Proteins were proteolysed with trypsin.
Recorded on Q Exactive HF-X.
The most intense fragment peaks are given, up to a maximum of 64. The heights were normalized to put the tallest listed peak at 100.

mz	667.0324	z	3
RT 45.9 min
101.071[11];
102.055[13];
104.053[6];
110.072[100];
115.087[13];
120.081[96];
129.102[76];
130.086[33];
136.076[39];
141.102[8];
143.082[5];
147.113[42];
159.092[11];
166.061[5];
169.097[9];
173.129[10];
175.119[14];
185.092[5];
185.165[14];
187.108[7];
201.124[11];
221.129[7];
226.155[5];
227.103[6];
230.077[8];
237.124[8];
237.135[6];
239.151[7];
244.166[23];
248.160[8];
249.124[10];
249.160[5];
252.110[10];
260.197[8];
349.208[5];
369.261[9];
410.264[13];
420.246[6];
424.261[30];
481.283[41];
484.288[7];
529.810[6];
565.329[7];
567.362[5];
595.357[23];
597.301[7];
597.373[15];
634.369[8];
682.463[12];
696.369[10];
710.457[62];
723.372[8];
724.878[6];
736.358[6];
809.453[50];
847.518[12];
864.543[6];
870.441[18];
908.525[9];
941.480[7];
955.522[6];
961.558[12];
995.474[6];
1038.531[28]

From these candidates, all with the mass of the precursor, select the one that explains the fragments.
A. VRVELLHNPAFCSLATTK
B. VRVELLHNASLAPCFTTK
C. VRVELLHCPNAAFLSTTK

Candidate A: VRVELLHNPAFCSLATTK.

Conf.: secure
Peak identities: 102.055: imm(E), 110.072: imm(H), 120.081: b2-NH3++, 129.102: y1-H2O+, 130.086: y1-NH3+, 141.102: int. PA-CO, 147.113: y1+, 169.097: int. PA, 173.129: int. SL-CO, 201.124: int. SL, 239.151: b2-NH3+, 248.160: y2+, 252.110: int. HN, 349.208: y3+, 420.246: y4+, 424.261: b7++, 481.283: b8++, 484.288: b4+, 529.810: b9++, 565.329: b10++, 597.373: b5+, 682.463: a6+, 710.457: b6+, 723.372: y7+, 724.878: b13-H2O++, 847.518: b7+, 870.441: y8+, 941.480: y9+, 961.558: b8+, 1038.531: y10+